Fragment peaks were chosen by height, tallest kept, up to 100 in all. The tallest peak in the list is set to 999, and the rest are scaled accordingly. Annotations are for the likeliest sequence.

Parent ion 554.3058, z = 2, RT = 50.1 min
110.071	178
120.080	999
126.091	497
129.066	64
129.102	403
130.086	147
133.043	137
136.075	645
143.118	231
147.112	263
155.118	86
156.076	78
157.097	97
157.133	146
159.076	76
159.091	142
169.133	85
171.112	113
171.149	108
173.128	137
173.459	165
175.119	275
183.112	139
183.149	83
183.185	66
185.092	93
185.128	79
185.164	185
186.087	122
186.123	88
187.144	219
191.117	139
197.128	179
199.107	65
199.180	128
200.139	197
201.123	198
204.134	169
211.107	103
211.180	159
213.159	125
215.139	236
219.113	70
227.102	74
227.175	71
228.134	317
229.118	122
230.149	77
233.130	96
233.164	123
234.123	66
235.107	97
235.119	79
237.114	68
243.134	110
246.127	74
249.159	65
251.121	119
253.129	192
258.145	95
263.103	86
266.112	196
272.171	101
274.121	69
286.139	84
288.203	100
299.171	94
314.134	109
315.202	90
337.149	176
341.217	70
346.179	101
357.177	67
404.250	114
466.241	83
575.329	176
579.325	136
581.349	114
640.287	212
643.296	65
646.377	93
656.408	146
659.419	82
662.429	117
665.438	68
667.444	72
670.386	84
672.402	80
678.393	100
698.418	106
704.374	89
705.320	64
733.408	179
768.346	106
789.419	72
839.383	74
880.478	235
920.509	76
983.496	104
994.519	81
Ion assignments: 147.112 is y1 +K, 204.134 is y2 +G, 404.250 is y4 +SL, 646.377 is y6 +EI, 733.408 is y7 +S, 880.478 is y8 +F, 994.519 is y9 +N, 228.134 is b2 +LN, 129.102 is y1-18, 130.086 is y1-17, 186.123 is y2-18, 211.107 is b2-17, 200.139 is a2, 258.145 is internal-SLG, 120.080 is imm. F
Peptide candidates:
1. LNFSEISLGK - high
Modified residues: none
Formula: C50H82N12O16
Theoretical neutral mass: 1106.5972 Da
Explained intensity: 25%
Bonds covered: 7 of 9
Precursor neutral mass: 1106.597 Da

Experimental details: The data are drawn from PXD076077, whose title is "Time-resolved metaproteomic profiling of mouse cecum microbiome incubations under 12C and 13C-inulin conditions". The peptides come from proteins digested with trypsin. Instrument and fragmentation method: Orbitrap Fusion, HCD.